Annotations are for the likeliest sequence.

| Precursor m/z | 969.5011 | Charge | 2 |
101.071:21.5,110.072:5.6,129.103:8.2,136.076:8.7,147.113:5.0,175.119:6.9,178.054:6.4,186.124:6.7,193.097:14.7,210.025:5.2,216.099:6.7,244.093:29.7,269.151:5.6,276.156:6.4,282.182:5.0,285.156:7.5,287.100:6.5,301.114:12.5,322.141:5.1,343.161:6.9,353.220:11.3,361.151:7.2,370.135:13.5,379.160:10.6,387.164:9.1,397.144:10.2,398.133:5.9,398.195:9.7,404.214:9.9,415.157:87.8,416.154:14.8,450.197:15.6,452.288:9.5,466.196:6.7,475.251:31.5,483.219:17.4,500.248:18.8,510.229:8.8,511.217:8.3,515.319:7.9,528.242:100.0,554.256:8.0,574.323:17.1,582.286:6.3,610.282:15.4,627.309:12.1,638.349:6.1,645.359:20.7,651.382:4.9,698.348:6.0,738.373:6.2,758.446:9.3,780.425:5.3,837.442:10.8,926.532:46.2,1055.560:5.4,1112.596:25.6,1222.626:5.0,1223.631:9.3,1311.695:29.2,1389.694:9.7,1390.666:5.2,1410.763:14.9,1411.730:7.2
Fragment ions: 101.071 a1+ | 129.103 y1-H2O+ | 147.113 y1+ | 216.099 a2+ | 244.093 b2+ | 276.156 y2+ | 282.182 int PAL | 285.156 int GNI | 287.100 int DGN | 301.114 b3+ | 353.220 int PALA | 387.164 a4+ | 397.144 b4-H2O+ | 398.133 b4-NH3+ | 404.214 y3+ | 415.157 b4+ | 452.288 int PALAV | 475.251 y4+ | 500.248 a5+ | 510.229 b5-H2O+ | 511.217 b5-NH3+ | 528.242 b5+ | 574.323 y5+ | 610.282 b6-NH3+ | 627.309 b6+ | 645.359 y6+ | 698.348 b7+ | 758.446 y7+ | 926.532 y9+ | 1112.596 y11+ | 1223.631 y12-NH3+ | 1311.695 y13+ | 1410.763 y14+
Top hit: [Carbamidomethyl]-ADGNIVAQGEPALAVAQEK 0.65; AD[Carbamidomethyl]GNIVAQGEPALAVAQEK 0.05
Precursor neutral mass: 1936.988 Da

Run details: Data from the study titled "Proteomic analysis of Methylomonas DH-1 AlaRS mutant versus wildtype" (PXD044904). Sample: Methylomonas sp. Sample details: strain: DH-1; material: cells; medium: nitrate mineral salts medium with 20% methane. Proteolytic enzyme: trypsin. These are HCD spectra acquired on Q Exactive Plus.